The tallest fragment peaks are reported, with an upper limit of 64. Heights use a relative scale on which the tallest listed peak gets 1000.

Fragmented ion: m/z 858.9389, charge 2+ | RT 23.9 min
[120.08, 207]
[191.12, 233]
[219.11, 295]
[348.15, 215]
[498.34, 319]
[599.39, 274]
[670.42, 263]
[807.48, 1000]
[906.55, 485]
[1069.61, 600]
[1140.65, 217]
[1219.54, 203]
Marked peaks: immonium F at 120.08; a2 at 191.12; b2 at 219.11; b3 at 348.15; y4 at 498.34; y5 at 599.39; y6 at 670.42; y7 at 807.48; y8 at 906.55; y9 at 1069.61; y10 at 1140.65; b11 at 1219.54
Sequences that fit:
* FAENDAYVHATPLIR (99%)
Mods: none; Chemical formula: C78H117N21O23; Calculated monoisotopic mass: 1715.8631 Da; Error: +0.1 ppm; Bond coverage: 9 of 14; Specificity: one end was not made by the enzyme

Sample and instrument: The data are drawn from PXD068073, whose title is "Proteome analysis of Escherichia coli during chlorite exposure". The sample was obtained from Escherichia coli. Purified Spy bands digested with trypsin (SP3), SPE cleanup, 20 ng peptides; Vanquish Neo nanoLC, AuroraXT C18 column, 35 min gradient, Orbitrap Astral DDA. Proteolysis: trypsin. The instrument in this experiment was Orbitrap Astral.